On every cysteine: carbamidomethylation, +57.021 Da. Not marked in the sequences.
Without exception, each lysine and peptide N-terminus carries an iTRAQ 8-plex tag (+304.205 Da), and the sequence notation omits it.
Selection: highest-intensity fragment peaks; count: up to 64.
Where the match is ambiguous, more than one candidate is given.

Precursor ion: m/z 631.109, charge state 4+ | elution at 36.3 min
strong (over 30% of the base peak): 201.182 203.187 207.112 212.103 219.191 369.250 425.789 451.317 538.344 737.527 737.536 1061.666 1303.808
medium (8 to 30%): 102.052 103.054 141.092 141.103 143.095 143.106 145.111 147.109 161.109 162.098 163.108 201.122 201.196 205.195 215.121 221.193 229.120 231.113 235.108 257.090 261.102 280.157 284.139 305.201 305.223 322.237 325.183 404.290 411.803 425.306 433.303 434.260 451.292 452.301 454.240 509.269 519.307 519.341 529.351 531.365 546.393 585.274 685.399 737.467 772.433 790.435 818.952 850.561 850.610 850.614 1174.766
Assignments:
451.317: y1
538.344: y2
772.433: y4
737.527: b1
369.250: b1^2
850.610: b2
1061.666: b4
1174.766: b5
1303.808: b6
818.952: b9^2
433.303: y1-18
434.260: y5-18^2
Proposed peptide: KIPNIEMSDLSFSK (prob. 0.99)
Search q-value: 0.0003
From protein: Beta-2-microglobulin (B2m, P07151)

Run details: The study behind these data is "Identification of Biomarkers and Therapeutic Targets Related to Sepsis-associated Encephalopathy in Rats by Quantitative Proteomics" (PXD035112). Species sampled: Rattus norvegicus. Conditions of this sample: strain: Sprague-Dawley; material: whole brain tissue; time: 24 h after surgery; mixed groups: cecal ligation and puncture sepsis and sham surgery. Proteins were digested with trypsin. Instrument for these spectra: TripleTOF 5600.